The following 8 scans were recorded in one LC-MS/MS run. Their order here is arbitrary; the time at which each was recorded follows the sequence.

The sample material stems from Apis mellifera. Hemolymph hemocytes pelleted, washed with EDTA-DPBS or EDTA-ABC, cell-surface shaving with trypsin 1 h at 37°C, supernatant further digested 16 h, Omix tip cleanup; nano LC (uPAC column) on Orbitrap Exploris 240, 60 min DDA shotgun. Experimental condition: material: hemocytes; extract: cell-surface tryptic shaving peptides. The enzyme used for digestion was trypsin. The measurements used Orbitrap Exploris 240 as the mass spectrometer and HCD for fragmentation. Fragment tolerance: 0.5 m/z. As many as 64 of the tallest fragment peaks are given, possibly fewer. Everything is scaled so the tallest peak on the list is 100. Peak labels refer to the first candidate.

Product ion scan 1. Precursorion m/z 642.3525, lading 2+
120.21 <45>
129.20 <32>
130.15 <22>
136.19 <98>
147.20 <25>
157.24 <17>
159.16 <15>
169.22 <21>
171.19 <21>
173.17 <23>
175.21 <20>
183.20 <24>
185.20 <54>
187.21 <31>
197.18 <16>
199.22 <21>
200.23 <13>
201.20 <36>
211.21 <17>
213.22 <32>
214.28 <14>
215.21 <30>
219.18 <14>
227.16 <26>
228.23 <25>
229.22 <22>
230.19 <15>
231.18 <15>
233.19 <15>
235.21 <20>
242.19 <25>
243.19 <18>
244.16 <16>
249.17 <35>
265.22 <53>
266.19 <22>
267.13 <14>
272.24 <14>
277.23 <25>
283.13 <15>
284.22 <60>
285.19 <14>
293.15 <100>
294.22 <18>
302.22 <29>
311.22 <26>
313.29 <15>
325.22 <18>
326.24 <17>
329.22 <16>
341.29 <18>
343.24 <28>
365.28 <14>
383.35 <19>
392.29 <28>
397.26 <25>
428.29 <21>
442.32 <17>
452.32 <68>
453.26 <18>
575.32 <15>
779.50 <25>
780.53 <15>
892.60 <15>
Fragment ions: 147.20 [y1 +K]; 284.22 [y2 +H]; 452.32 [y4 +PA]; 779.50 [y7 +LVD]; 892.60 [y8 +I]; 293.15 [b2 +YE]; 392.29 [b3 +V]; 129.20 [y1-H2O]; 265.22 [a2]; 453.26 [y4 M+1]; 780.53 [y7 M+1]
Rank 1: YEVILVDPAHK
Conf.: confident, 99%
Not ruled out: none
Elution time: 26.0 minutes

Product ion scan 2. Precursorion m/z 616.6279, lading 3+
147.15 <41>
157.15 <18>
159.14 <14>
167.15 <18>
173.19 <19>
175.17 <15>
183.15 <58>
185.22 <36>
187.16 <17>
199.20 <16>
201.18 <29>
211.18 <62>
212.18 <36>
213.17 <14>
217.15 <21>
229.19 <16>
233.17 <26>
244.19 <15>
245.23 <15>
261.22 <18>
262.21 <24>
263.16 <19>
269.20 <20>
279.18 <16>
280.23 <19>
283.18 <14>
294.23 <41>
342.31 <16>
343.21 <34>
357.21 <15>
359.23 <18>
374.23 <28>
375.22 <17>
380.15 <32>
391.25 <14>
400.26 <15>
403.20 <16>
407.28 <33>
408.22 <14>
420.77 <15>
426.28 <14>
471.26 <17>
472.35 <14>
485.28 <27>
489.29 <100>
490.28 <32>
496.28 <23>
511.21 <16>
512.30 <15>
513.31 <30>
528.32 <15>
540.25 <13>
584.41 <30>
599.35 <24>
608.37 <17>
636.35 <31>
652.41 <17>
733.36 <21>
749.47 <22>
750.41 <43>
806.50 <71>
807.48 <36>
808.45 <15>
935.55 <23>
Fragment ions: 147.15 [y1 +K]; 294.23 [y2 +F]; 407.28 [y3 +L]; 652.41 [y5 +NM]; 749.47 [y6 +P]; 806.50 [y7 +G]; 935.55 [y8 +E]; 211.18 [b2 +PL]; 374.23 [b3 +Y]; 489.29 [b4 +D]; 636.35 [b5 +F]; 750.41 [b6 +N]; 471.26 [b4-H2O]; 733.36 [b6-NH3]; 183.15 [a2]; 608.37 [a5]; 490.28 [b4 M+1]; 807.48 [y7 M+1]
Rank 1: PLYDFNYEGPNMLFK
Conf.: confident, 99%
Not ruled out: none
Elution time: 48.6 minutes

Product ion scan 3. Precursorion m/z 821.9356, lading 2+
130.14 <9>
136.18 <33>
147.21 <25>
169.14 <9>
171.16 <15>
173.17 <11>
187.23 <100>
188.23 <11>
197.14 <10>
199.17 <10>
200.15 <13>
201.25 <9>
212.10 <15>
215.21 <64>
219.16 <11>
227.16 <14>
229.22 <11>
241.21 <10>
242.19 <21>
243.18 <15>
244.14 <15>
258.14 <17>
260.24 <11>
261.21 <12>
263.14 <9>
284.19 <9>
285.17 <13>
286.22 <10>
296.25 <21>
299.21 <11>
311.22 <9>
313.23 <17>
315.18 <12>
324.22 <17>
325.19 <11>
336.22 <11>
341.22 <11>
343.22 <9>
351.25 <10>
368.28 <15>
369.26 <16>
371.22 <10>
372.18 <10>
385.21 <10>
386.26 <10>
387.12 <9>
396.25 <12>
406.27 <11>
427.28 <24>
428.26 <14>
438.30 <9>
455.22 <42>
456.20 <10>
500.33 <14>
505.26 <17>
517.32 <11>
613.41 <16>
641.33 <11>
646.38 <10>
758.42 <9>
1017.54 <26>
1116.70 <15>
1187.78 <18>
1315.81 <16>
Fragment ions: 147.21 [y1 +K]; 260.24 [y2 +I]; 517.32 [y4 +QE]; 646.38 [y5 +E]; 1017.54 [y8 +DQQ]; 1116.70 [y9 +V]; 1187.78 [y10 +A]; 1315.81 [y12 +GA]; 215.21 [b2 +TL]; 385.21 [b4 +LG]; 242.19 [y2-H2O]; 197.14 [b2-H2O]; 438.30 [b5-H2O]; 187.23 [a2]; 500.33 [y4-NH3 or y8-H2O++]
Rank 1: TLLGAAVDQQEQEIK
Conf.: confident, 99%
Not ruled out: none
Elution time: 28.7 minutes

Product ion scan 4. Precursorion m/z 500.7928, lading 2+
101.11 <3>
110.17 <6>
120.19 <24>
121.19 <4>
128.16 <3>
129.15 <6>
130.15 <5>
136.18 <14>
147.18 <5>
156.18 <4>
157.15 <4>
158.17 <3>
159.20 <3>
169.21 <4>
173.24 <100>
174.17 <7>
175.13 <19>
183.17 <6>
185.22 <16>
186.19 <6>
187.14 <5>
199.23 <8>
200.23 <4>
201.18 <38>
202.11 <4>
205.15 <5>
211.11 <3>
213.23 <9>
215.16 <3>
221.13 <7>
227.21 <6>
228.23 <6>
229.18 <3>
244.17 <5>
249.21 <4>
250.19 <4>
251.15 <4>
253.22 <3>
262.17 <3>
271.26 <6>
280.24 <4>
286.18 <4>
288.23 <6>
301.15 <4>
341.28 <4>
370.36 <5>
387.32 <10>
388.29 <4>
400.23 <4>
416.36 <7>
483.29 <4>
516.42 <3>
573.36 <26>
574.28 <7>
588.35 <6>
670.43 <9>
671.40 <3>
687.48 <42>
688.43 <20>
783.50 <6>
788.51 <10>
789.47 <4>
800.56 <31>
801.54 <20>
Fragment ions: 175.13 [y1 +R]; 288.23 [y2 +I]; 387.32 [y3 +V]; 516.42 [y4 +E]; 573.36 [y5 +G]; 687.48 [y6 +N]; 800.56 [y7 +L]; 201.18 [b2 +SL]; 271.26 [y2-NH3]; 370.36 [y3-NH3]; 670.43 [y6-NH3]; 783.50 [y7-NH3]; 183.17 [b2-H2O]; 173.24 [a2]; 286.18 [a3]; 388.29 [y3 M+1]; 574.28 [y5 M+1]; 671.40 [y6-NH3 M+1]; 688.43 [y6 M+1]; 801.54 [y7 M+1]
Rank 1: SLLNGEVIR
Conf.: confident, 99%
Not ruled out: none
Elution time: 24.7 minutes

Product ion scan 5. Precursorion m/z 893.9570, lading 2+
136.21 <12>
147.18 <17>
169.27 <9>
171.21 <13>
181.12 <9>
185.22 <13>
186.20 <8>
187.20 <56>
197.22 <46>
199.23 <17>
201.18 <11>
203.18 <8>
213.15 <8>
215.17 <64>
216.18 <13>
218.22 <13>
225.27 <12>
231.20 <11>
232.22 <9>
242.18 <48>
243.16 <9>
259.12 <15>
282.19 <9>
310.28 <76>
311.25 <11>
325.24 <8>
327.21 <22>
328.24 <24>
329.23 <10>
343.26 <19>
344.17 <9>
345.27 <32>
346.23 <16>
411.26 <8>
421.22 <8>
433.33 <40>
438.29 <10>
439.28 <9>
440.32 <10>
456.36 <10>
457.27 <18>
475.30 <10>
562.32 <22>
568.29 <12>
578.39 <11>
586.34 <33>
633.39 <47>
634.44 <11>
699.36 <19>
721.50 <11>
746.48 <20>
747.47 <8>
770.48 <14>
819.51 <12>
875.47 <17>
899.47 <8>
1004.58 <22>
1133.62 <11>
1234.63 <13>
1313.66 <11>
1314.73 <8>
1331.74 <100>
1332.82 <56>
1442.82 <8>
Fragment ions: 147.18 [y1 +K]; 218.22 [y2 +A]; 346.23 [y3 +Q]; 433.33 [y4 +S]; 562.32 [y5 +E]; 633.39 [y6 +A]; 746.48 [y7 +I]; 875.47 [y8 +E]; 1004.58 [y9 +E]; 1133.62 [y10 +E]; 1234.63 [y11 +T]; 1331.74 [y12 +P]; 215.17 [b2 +LT]; 328.24 [b3 +L]; 456.36 [b4 +Q]; 201.18 [y2-NH3]; 1313.66 [y12-H2O]; 1442.82 [y13-NH3]; 197.22 [b2-H2O]; 310.28 [b3-H2O]; 438.29 [b4-H2O]; 187.20 [a2]; 634.44 [y6 M+1]; 747.47 [y7 M+1]; 1314.73 [y12-H2O M+1]; 1332.82 [y12 M+1]
Rank 1: LTLQPTEEEIAESQAK
Conf.: confident, 99%
Not ruled out: none
Elution time: 28.4 minutes

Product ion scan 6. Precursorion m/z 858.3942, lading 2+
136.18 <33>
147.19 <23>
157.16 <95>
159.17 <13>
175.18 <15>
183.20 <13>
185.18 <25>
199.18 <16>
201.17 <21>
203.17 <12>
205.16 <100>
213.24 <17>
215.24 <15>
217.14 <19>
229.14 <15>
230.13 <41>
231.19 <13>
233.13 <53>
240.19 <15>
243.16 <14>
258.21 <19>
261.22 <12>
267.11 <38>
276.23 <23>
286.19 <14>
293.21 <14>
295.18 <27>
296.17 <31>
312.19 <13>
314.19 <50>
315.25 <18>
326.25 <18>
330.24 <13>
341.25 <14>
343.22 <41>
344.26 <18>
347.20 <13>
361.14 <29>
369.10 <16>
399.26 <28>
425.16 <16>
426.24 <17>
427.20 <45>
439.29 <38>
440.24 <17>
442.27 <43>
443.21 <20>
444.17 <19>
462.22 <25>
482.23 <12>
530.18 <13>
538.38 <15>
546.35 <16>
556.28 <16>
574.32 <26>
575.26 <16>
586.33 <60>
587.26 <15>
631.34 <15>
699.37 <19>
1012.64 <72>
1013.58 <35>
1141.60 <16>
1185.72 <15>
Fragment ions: 147.19 [y1 +K]; 276.23 [y2 +E]; 439.29 [y3 +Y]; 586.33 [y4 +F]; 699.37 [y5 +I]; 1012.64 [y8 +PSE]; 1141.60 [y9 +E]; 233.13 [b2 +TM]; 347.20 [b3 +N]; 462.22 [b4 +D]; 575.26 [b5 +L]; 258.21 [y2-H2O]; 215.24 [b2-H2O]; 330.24 [b3-NH3]; 205.16 [a2]; 136.18 [immonium Y]; 587.26 [y4 M+1]; 1013.58 [y8 M+1]
Rank 1: TMNDLEPSEIFYEK
Conf.: confident, 99%
Not ruled out: none
Elution time: 38.0 minutes

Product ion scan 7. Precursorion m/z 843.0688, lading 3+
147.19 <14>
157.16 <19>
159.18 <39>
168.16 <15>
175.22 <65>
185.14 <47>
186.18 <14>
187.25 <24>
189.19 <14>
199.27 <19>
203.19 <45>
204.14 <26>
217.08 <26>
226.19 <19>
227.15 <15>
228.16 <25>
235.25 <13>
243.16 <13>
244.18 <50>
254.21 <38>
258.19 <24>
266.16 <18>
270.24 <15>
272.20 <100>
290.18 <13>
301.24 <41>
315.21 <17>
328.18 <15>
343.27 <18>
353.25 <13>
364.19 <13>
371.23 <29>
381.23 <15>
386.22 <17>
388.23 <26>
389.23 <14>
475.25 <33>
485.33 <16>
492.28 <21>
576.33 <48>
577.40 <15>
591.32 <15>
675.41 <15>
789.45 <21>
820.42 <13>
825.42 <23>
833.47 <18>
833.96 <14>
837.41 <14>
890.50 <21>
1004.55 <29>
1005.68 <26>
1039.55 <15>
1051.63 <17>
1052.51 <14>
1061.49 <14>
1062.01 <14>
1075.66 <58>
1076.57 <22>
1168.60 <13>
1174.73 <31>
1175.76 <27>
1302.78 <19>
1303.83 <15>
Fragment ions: 147.19 [y1 +K]; 244.18 [y2 +P]; 301.24 [y3 +G]; 388.23 [y4 +S]; 475.25 [y5 +S]; 576.33 [y6 +T]; 675.41 [y7 +V]; 789.45 [y8 +N]; 890.50 [y9 +T]; 1004.55 [y10 +N]; 1075.66 [y11 +A]; 1174.73 [y12 +V]; 1302.78 [y13 +Q]; 833.47 [y16++ +PEH]; 203.19 [b2 +TT]; 290.18 [b3 +S]; 226.19 [y2-H2O]; 185.14 [b2-H2O]; 272.20 [b3-H2O]; 175.22 [a2]; 371.23 [b4-H2O or y4-NH3]; 837.41 [precursor-H2O+++]; 577.40 [y6 M+1]; 1076.57 [y11 M+1]; 1175.76 [y12 M+1]; 1303.83 [y13 M+1]
Rank 1: TTSVQESEPEHQVANTNVTSSGPK
Conf.: confident, 99%
Not ruled out: none
Elution time: 13.6 minutes

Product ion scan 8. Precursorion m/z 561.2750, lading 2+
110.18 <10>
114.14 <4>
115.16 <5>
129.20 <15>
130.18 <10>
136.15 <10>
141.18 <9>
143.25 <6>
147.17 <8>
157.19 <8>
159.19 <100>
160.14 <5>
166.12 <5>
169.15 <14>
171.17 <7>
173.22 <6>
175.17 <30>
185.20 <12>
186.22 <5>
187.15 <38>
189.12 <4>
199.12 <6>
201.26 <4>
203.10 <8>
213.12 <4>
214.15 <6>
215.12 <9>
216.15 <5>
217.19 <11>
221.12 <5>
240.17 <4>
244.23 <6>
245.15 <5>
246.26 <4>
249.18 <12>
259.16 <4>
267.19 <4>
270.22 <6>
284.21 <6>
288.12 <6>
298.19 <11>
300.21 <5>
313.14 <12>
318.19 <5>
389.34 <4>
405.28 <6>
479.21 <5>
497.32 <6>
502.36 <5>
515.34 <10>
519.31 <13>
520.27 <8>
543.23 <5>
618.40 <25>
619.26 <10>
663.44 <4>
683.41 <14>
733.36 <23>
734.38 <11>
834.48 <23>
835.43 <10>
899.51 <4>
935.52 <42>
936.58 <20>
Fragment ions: 175.17 [y1 +R]; 405.28 [y3 +TE]; 519.31 [y4 +N]; 618.40 [y5 +V]; 733.36 [y6 +D]; 834.48 [y7 +T]; 935.52 [y8 +T]; 187.15 [b2 +SV]; 288.12 [b3 +T]; 389.34 [b4 +T]; 157.19 [y1-H2O]; 502.36 [y4-NH3]; 169.15 [b2-H2O]; 270.22 [b3-H2O]; 159.19 [a2]; 619.26 [y5 M+1]; 734.38 [y6 M+1]; 835.43 [y7 M+1]; 936.58 [y8 M+1]
Rank 1: SVTTDVNTER
Conf.: confident, 99%
Not ruled out: none
Elution time: 8.8 minutes